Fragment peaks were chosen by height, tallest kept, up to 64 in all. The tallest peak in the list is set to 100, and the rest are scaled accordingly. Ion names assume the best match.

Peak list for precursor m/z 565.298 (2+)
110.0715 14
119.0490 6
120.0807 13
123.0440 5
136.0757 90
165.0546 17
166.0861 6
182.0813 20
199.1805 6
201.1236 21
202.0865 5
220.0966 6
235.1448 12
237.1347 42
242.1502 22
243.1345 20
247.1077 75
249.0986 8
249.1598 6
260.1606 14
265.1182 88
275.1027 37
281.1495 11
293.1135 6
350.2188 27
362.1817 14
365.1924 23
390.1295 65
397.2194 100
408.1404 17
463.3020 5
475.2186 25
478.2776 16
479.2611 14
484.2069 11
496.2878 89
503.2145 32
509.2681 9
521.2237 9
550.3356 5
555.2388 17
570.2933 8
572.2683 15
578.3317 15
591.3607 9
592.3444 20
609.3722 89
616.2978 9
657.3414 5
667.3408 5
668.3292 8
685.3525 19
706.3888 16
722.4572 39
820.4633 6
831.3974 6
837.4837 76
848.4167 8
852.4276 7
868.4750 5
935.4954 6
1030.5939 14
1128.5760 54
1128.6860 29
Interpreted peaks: 260.16 y2, 397.22 y3, 496.29 y4, 609.37 y5, 722.46 y6, 837.48 y7, 293.11 b2, 408.14 b3, 521.22 b4, 242.15 y2-H2O, 243.13 y2-NH3, 478.28 y4-H2O, 479.26 y4-NH3, 592.34 y5-NH3, 820.46 y7-NH3, 275.10 b2-H2O, 390.13 b3-H2O, 503.21 b4-H2O, 616.30 b5-H2O, 852.43 b7-H2O, 265.12 a2, 237.13 int. VH, 350.22 int. IVH, 365.19 int. VHQ, 463.30 int. LIVH, 110.07 immonium H, 136.08 immonium Y
Peptide: EYDLIVHQL
Confidence in the match: almost certain
Mods: none
Molecular formula: C52H80N12O16
Matched intensity: 65%
Bond coverage: 6 of 8
Species: Homo sapiens
Order not fixed by the main ion series: E1-Y2, Q8-L9

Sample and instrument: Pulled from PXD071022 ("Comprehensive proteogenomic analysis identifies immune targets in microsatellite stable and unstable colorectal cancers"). Sample origin: Homo sapiens. Sample conditions: material: primary tumor tissue (large intestine); clinical group: colorectal adenocarcinoma; extract: HLA class I peptides (W6/32 immunoprecipitation). A protease was not used on the sample before the peptides were measured. Data were collected on Orbitrap Ascend.